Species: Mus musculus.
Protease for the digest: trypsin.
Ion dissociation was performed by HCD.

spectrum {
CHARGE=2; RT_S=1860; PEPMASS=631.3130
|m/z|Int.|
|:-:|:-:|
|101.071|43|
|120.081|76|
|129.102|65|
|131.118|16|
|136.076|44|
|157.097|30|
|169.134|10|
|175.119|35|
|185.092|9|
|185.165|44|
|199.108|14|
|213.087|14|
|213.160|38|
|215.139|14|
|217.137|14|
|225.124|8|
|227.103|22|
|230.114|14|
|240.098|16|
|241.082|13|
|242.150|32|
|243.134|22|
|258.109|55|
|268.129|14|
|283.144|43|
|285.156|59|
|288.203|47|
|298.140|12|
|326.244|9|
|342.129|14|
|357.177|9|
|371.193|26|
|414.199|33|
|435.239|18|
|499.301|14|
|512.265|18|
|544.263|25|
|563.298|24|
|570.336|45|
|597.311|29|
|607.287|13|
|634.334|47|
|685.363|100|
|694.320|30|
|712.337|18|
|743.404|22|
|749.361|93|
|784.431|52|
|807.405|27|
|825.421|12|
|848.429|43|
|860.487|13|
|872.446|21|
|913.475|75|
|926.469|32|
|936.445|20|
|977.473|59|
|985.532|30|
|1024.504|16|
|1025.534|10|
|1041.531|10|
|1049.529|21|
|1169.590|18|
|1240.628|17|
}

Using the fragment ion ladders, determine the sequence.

The 2+ precursor ion, m/z 631.3130, has neutral mass 1260.611 Da.

y series, read from the C-terminus, starting from water plus a proton (19.018):
y1 175.119: +156.101 = R
y2 288.203: +113.084 = L/I
y3 435.239: +147.036 = M(+15.99)
y4 563.298: +128.059 = Q
y5 634.334: +71.036 = A
y6 749.361: +115.027 = D
y7 848.429: +99.068 = V
y8 977.473: +129.044 = E
Going from the last y ion to the whole peptide (MH+): 284.15 = a gap, perhaps F + H, or Q + R

b series read N-terminus first; origin at a proton (1.007):
b? 157.097: +156.090 = a gap, perhaps R, or G + V
b? 285.156: +128.059 = Q
b? 414.199: +129.043 = E

Combined: [gap 156.090]QEVDAQM[+15.9949]LR. These steps give only the mass of each gap. I and L are not distinguished.

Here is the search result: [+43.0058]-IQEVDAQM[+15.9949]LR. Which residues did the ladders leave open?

[+43.0058]-I weighs 156.090, for the gap of 156.090.
The whole peptide comes to 1260.613 Da, against 1260.611 measured.

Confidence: 85%
Interpreted peaks:
y6-CH4SO+ 685.363
y6+ 749.361
y8-CH4SO+ 913.475
a1+ 129.102
y8+ 977.473
b2+ 285.156
y7-CH4SO+ 784.431
y5+ 634.334
y2+ 288.203
y5-CH4SO+ 570.336
y7+ 848.429
imm(Q) 101.071
y1+ 175.119
b3+ 414.199
b1+ 157.097
y9-H2O++ 544.263
y4+ 563.298
y3+ 435.239
y4-CH4SO+ 499.301
b2-NH3+ 268.129
y9-CH4SO+ 1041.531
internal QEV 357.177